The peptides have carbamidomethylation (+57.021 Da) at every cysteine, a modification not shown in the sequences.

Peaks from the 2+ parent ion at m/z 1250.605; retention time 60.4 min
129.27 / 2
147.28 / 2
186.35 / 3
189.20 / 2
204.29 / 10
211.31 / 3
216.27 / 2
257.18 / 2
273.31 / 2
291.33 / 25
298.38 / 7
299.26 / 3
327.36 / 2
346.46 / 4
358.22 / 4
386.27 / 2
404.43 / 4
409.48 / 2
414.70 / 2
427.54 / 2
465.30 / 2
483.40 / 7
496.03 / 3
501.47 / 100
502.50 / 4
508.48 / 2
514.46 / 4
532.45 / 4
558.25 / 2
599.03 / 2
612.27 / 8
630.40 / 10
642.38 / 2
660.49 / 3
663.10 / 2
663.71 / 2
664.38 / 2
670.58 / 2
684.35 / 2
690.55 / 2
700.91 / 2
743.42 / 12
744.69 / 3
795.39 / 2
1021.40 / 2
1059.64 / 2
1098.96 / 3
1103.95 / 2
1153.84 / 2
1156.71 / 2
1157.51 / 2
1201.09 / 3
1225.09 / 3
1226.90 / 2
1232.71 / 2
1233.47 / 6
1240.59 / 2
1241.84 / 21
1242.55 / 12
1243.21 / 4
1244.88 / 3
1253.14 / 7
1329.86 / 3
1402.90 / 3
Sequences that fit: {"STSQGAQTSLHCALAEDLEPLSGK": "99%"}
Monoisotopic mass: 2499.1911 Da; Bond coverage: 10 of 23; Source protein: Retinol dehydrogenase 12 (Rdh12, Q8BYK4); Location: 257-280; Species: Mus musculus; Residues whose order the peaks leave open: S1-T2, S3-A6, T8-H11, C12-A13, L14-L18, P20-L21
Fragment ions:
147.28 → y1
186.35 → y2-H2O
189.20 → b2
204.29 → y2
291.33 → y3
483.40 → y5-H2O
501.47 → y5
502.50 → y5 iso1
514.46 → b6-H2O
532.45 → b6
630.40 → y6
642.38 → b7-H2O
660.49 → b7
743.42 → b8-H2O or y7
1153.84 → y11-H2O
1156.71 → y22++
1241.84 → parent-H2O++
1329.86 → b13
1402.90 → y13

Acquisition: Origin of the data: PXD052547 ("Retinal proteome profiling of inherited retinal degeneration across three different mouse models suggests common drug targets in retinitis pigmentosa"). Sampled organism(s): Mus musculus. The study profiles the retinal proteome of three inherited retinal degeneration mouse models (rd10, RhoP23H/WT and Rpe65 knockout) against age- and sex-matched wild-type mice to find shared disease pathways and drug targets in retinitis pigmentosa. Cohorts were raised at two institutions and measured in three facilities with data-dependent or data-independent acquisition. The runs here are P23H heterozygous retinas from one data-dependent acquisition cohort. Sample conditions: material: retina; genotype: RhoP23H/WT heterozygous; health: retinitis pigmentosa model (autosomal dominant). The digesting enzyme was trypsin. The instrument in this experiment was Orbitrap Fusion Lumos; ions were fragmented by HCD. The fragment scans are low resolution (about ±0.5 m/z).